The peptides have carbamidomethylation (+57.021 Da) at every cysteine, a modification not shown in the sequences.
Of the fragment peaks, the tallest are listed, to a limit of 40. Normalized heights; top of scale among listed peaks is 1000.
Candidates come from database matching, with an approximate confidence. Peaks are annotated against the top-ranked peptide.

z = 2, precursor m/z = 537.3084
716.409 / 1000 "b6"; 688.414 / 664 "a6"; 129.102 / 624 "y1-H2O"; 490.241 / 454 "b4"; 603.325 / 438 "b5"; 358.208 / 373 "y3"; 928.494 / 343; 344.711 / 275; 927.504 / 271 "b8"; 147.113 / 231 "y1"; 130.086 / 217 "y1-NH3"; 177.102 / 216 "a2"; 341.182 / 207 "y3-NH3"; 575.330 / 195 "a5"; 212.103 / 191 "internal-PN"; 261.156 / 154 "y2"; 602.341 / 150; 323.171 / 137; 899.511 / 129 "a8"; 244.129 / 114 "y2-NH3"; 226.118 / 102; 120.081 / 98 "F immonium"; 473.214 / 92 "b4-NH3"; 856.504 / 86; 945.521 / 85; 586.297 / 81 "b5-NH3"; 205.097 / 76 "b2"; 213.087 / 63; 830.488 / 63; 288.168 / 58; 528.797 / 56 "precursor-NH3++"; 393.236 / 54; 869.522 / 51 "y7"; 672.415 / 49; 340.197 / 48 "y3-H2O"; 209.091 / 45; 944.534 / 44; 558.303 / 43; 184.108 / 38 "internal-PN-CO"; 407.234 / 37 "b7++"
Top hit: GFERILPNK, confident
Mods: none
Chemical formula: C49H80N14O13
Calculated monoisotopic mass: 1072.6029 Da
Share of listed intensity explained: 79%
Precursor neutral mass: 1072.602 Da

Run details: Sample conditions: run type: standard. The method of fragmentation was HCD. No biological sample was used; the peptides were synthesised.